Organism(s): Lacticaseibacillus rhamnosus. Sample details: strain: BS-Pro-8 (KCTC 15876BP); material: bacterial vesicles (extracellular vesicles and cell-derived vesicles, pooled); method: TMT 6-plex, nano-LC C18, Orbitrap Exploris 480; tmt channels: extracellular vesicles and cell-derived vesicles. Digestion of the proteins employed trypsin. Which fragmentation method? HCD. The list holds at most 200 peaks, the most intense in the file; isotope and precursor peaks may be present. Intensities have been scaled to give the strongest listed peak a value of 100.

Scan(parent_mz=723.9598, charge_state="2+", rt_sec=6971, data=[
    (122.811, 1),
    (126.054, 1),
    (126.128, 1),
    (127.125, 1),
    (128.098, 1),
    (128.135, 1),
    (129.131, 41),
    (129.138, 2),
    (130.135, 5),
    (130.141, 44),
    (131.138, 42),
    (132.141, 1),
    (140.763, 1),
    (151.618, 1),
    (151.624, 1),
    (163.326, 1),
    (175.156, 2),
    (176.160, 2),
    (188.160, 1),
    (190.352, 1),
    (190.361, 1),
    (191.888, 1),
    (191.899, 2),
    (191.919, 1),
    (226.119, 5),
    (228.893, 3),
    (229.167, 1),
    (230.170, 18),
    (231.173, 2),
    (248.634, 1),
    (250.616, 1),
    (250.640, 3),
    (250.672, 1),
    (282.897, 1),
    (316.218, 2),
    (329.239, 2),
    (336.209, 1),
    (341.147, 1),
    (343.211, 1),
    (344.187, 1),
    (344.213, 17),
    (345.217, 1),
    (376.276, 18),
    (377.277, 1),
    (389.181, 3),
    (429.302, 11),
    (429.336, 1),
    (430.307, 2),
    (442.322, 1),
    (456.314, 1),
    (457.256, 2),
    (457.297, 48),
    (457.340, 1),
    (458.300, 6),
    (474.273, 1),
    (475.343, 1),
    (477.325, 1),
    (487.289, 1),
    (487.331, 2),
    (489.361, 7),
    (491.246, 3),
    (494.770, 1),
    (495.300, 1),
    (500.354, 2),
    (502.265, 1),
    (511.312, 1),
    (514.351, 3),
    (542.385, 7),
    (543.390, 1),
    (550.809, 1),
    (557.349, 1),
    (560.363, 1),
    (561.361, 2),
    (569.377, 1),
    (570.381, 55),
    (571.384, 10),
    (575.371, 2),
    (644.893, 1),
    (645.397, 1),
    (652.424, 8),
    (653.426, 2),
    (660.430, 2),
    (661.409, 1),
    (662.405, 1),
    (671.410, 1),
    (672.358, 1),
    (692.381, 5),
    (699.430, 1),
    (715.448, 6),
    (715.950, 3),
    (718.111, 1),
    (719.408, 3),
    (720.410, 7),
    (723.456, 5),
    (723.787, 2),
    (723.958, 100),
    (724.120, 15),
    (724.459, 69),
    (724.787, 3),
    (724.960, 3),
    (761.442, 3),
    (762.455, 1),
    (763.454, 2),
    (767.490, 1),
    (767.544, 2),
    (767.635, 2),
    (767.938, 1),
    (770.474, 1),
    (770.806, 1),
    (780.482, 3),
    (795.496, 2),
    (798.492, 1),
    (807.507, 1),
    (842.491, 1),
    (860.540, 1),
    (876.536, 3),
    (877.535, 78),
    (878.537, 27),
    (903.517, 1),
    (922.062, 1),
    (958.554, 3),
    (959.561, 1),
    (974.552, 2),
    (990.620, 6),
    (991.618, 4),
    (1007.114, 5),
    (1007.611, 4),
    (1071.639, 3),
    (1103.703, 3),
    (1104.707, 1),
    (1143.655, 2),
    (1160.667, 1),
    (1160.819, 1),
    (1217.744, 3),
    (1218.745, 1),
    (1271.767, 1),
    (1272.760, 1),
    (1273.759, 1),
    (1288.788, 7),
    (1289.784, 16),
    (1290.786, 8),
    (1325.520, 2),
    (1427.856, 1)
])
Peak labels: 126.128: reporter ion, 127.125: reporter ion, 128.135: reporter ion, 129.131: reporter ion, 129.138: reporter ion, 130.135: reporter ion, 130.141: reporter ion, 131.138: reporter ion, 132.141: reporter ion iso1, 226.119: int PQ, 230.170: intact tag, 231.173: intact tag iso1, 316.218: a(1), 344.213: b(1), 345.217: b(1) iso1, 376.276: y(1), 377.277: y(1) iso1, 389.181: int PQY, 429.302: a(2), 430.307: a(2) iso1, 457.297: b(2), 458.300: b(2) iso1, 489.361: y(2), 502.265: int IPQY, 542.385: a(3), 543.390: a(3) iso1, 570.381: b(3), 571.384: b(3) iso1, 652.424: y(3), 653.426: y(3) iso1, 715.448: precursor-NH3(2+), 715.950: precursor-NH3(2+) iso1, 723.958: precursor(2+), 724.459: precursor(2+) iso1, 724.960: precursor(2+) iso2, 763.454: y(4)-NH3, 780.482: y(4), 795.496: b(5), 877.535: y(5), 878.537: y(5) iso1, 958.554: b(6), 959.561: b(6) iso1, 990.620: y(6), 991.618: y(6) iso1, 1071.639: b(7), 1103.703: y(7), 1104.707: y(7) iso1
Rank 1: [+229.1629]-NLIPQYLK[+229.1629]
Chance of being right: 99%
Mods: a TMT 6/10/11-plex tag on the N-terminus and a TMT 6/10/11-plex tag on K8 | Elemental formula: C63[13C]8H117N13[15N]2O16 | Precursor mass error: +2.7 ppm | Explained intensity: 78% | Cleavages seen: 7 of 7 | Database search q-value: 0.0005 | Measured neutral mass: 1445.905 Da | Order not fixed by the main ion series: none
Probably mixed in: [+229.1629]-VLDLK[+229.1629]PGESVVAQK[+229.1629]/3 at m/z 724.12, with 442.322: b(2), 557.349: b(3), 575.371: y(3), 860.540: y(6), 1143.655: y(9)